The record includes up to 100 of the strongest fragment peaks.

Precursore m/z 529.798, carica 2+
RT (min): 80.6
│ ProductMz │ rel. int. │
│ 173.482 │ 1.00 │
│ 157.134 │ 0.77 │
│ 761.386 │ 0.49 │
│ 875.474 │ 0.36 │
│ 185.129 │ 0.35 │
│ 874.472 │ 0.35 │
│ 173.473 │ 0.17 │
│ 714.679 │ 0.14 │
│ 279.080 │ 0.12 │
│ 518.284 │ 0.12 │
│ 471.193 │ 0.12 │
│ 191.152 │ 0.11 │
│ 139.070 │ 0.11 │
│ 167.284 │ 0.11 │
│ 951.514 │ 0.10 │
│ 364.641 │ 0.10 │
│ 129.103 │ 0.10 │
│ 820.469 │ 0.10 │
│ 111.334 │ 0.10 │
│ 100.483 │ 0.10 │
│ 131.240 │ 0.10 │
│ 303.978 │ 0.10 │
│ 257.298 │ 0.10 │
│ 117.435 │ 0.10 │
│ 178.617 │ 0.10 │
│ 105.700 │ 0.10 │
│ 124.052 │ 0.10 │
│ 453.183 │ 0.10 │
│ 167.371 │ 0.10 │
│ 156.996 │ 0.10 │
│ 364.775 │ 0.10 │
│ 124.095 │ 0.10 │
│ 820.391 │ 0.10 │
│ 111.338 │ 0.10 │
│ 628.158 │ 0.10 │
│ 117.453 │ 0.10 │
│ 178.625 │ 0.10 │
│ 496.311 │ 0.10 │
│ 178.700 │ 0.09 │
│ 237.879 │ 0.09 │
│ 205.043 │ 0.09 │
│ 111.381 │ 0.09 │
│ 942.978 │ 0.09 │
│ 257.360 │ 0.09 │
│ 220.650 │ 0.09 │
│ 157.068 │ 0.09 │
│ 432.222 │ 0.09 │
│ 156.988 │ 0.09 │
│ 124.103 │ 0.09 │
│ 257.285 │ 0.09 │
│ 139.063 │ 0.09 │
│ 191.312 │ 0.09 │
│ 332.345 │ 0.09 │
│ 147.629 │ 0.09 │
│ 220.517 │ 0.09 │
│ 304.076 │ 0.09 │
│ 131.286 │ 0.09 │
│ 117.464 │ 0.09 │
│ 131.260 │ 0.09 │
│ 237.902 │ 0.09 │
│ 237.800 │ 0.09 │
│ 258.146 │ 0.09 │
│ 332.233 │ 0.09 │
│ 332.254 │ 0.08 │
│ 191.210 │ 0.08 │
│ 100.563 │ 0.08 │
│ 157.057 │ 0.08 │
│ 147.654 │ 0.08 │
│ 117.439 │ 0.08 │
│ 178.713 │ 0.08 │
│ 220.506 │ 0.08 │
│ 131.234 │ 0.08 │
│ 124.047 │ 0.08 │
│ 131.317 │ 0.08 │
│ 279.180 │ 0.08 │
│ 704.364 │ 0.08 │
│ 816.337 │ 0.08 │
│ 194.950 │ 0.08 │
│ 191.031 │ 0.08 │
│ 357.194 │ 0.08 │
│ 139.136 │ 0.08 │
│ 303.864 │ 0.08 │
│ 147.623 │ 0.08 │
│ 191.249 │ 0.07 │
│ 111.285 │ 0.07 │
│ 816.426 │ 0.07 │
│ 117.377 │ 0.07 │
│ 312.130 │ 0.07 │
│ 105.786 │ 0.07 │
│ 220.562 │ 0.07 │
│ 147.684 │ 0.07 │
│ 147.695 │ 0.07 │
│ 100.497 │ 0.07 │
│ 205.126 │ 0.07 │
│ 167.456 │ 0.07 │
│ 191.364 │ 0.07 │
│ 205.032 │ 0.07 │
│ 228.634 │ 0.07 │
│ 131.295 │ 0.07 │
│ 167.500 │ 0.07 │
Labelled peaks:
y1-H2O 129.10
a2 157.13
b2 185.13
y2-H2O 258.15
y4 518.28
y5 704.36
y6 761.39
y7 874.47
y7 13C 875.47
Likeliest peptide: AIIGWLEEK
How sure: 0.99
Mods: none; Intensity explained: 23%; Bonds covered: 4 of 8; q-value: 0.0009; Protein's organism: Nitratidesulfovibrio vulgaris; Neutral mass: 1057.581 Da

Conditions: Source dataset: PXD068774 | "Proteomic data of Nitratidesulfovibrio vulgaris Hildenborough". The analysed material came from Nitratidesulfovibrio vulgaris str. Hildenborough. Cell pellets freeze-thaw lysed, deoxycholate, DTT/IAA, in-solution trypsin digestion, BSA spike, C18 ziptip desalting; nanoLC C18 120-min gradient, Orbitrap Fusion positive mode, CID MS2 in ion trap, label-free. The sample: strain: Hildenborough DSM 644; material: whole cell pellet; treatment: no sulfamethoxazole; dose: 0 µM; medium: hydrogen, acetate, sulfate; time: day 31, late stationary phase; extract: tryptic digest of crude extract. The sample was digested using trypsin. Mass spectrometer: Orbitrap Fusion. Fragmentation method: HCD.